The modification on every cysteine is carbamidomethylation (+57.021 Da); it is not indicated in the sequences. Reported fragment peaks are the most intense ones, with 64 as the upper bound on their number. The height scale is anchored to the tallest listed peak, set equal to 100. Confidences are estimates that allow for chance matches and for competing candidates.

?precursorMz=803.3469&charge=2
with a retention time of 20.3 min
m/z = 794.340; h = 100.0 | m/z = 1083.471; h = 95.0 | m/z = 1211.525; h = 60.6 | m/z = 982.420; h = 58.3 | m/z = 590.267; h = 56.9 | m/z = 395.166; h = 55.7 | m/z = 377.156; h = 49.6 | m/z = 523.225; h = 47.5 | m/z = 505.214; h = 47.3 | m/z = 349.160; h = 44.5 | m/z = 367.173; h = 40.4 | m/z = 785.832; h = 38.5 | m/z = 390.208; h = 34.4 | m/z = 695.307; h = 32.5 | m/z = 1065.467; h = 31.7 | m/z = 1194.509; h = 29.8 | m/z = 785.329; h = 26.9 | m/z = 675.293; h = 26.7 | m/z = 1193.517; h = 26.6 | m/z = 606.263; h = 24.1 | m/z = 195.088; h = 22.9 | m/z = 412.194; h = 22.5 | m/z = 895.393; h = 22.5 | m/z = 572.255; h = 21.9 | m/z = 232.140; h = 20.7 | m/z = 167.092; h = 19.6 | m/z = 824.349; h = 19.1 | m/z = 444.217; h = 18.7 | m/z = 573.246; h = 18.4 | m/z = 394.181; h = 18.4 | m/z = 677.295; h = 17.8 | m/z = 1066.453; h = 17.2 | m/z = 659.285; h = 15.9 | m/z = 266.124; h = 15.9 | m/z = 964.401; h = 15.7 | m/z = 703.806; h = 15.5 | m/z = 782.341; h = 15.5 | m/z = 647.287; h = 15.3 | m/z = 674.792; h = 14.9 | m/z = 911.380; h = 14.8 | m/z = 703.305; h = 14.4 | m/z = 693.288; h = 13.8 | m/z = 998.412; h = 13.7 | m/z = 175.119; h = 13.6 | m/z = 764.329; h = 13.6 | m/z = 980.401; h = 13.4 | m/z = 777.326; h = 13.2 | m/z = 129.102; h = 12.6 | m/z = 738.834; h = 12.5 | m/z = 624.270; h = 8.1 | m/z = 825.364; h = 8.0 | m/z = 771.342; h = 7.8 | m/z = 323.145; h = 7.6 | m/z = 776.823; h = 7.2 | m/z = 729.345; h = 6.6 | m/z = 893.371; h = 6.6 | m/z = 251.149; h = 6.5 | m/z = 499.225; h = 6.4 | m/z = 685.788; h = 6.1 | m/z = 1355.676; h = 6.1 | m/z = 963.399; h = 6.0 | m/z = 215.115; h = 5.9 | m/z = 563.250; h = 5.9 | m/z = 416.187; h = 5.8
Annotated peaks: y1 +R (175.119), y2 +G (232.140), y4 +GT (390.208), y6 +SW(+31.99) (695.307), y7 +E (824.349), y8 +A (895.393), y9 +S (982.420), y10 +T (1083.471), y11 +Q (1211.525), y11^2+ (606.263), y12^2+ +H (674.792), y13^2+ +G (703.305), b4 (395.166), b5 +Q (523.225), b6 +T (624.270), b8 +SA (782.341), b9 +E (911.380), b10 +S (998.412), y2-NH3 (215.115), y5-H2O (590.267), y6-H2O (677.295), y9-H2O (964.401), y10-H2O (1065.467), y11-H2O (1193.517), y11-NH3 (1194.509), b4-H2O (377.156), b5-H2O (505.214), b7-H2O (693.288), b8-H2O (764.329), b9-H2O (893.371), b10-H2O (980.401), a4 (367.173), precursor-H2O^2+ (794.340), int(GH-CO) (167.092), int(GH) (195.088), int(HQ) (266.124), int(GHQ) (323.145), int(AGHQ) (394.181), y13^2+ isotope (703.806)
Proposed sequence: EAGHQTSAESW(+31.99)GTGR
Confidence: probable
Alternatives: none close
Modified residues: dioxidation on W11
Share of listed intensity explained: 75%
Backbone bonds with an ion: 12 of 14
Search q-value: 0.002
Organism: Nasonia vitripennis
Precursor neutral mass: 1604.679 Da
Residues the ladder does not order: E1-A2, G12-T13

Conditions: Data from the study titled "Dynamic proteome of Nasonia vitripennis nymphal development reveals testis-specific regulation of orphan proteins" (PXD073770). Sample source (organism): Nasonia vitripennis. Proteolytic enzyme: trypsin. Mass spectrometer: Q Exactive HF.